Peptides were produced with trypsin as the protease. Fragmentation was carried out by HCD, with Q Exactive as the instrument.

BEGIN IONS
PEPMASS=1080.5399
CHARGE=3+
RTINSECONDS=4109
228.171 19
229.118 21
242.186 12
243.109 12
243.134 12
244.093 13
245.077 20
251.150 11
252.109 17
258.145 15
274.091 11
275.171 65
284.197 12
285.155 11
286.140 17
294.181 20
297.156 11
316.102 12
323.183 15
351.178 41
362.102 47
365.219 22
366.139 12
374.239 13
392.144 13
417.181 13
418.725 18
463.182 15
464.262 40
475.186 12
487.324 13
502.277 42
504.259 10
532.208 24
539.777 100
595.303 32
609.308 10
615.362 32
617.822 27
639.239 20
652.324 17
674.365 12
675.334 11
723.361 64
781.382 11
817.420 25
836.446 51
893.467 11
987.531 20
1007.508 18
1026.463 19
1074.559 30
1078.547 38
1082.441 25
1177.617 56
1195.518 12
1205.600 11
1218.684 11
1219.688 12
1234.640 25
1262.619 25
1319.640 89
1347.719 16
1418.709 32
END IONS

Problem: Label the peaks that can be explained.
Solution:
294.181: y2
365.219: y3
502.277: y4
615.362: y5
817.420: y7
987.531: y9
1074.559: y10
1205.600: y11
1262.619: y12
1319.640: y13
1418.709: y14
252.109: b3
351.178: b4
464.262: b5
595.303: b6
652.324: b7
723.361: b8
836.446: b9
418.725: b9^2
893.467: b10
1007.508: b11
504.259: b11^2
1078.547: b12
539.777: b12^2
1177.617: b13
1234.640: b14
617.822: b14^2
1347.719: b15
674.365: b15^2
609.308: b14-17^2
323.183: a4
229.118: int(DL)
243.109: int(GNA)
251.150: int(LH)
258.145: int(SGL)
285.155: int(IGN)
362.102: int(MDD)
417.181: int(GLMD)
475.186: int(LMDD)

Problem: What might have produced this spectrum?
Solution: HGGVIMGAIGNAVGLMDDLVGGMSGLSDLHAFK
Certainty: almost certain